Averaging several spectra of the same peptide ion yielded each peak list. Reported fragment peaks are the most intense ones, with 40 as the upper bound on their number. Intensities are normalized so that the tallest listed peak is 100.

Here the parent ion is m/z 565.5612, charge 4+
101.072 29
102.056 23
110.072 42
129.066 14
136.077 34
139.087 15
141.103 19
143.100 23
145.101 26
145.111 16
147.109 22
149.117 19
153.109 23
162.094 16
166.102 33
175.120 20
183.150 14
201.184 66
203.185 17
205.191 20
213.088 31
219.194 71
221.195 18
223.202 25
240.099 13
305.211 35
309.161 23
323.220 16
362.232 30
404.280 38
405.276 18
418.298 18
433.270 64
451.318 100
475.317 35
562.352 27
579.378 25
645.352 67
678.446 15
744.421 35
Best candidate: [iTRAQ8plex]-GAPDVFEQFNTAVQK[iTRAQ8plex]
Match probability: 99%
Other contenders: none in contention
Calculated monoisotopic mass: 2258.2157 Da
Matched intensity: 39%
Protein match: Leucine-responsive regulatory protein (lrp, P0ACJ0)
Position in protein: 85-99
Order not fixed by the main ion series: P3-D4, F6-A12
Fragment assignments:
imm(Q)	101.072
imm(E)	102.056
tag ion	305.211
b1	362.232
a2	405.276
b2	433.270
y1	451.318
y2-NH3	562.352
y2	579.378
b4	645.352
y3	678.446
b5	744.421

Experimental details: Species of origin: Escherichia coli. Fragmentation was done with HCD.